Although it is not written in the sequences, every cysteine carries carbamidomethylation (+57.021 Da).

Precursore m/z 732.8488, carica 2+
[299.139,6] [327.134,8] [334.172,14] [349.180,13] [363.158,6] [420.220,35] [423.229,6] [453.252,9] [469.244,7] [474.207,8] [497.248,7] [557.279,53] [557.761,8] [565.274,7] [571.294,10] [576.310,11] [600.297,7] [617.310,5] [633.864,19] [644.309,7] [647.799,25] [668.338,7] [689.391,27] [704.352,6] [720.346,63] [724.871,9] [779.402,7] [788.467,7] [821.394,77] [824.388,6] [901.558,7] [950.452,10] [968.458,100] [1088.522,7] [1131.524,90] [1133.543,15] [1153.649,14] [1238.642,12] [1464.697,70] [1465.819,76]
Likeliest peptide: GLYYFTYHASSR - very strong, 99%
Formula: C69H93N17O19 | Calculated monoisotopic mass: 1463.6834 Da | Intensity explained: 68% | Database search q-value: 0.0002 | Protein match: Complement C1q subcomponent subunit B (C1QB, P02746) | Position in protein: 166-177 | Peptide ends: one end was not made by the enzyme | Residues whose order the peaks leave open: G1-L2, S10-R12
Identified fragments:
int(YY-CO)	299.139
int(YY)	327.134
b3	334.172
y3	349.180
y4	420.220
a4	469.244
int(YYF)	474.207
b4	497.248
y5	557.279
y9-NH3 2+	557.761
b5	644.309
y10 2+	647.799
y6	720.346
y7	821.394
y8-H2O	950.452
y8	968.458
y9	1131.524
precursor	1464.697

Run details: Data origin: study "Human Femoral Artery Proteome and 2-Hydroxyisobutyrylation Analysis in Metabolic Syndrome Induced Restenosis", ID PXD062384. The sample analysed here came from Homo sapiens. Digestion: trypsin. The mass spectrometer used for acquisition was timsTOF Pro. Fragments with a clear isotope pattern were recalculated as singly charged ions.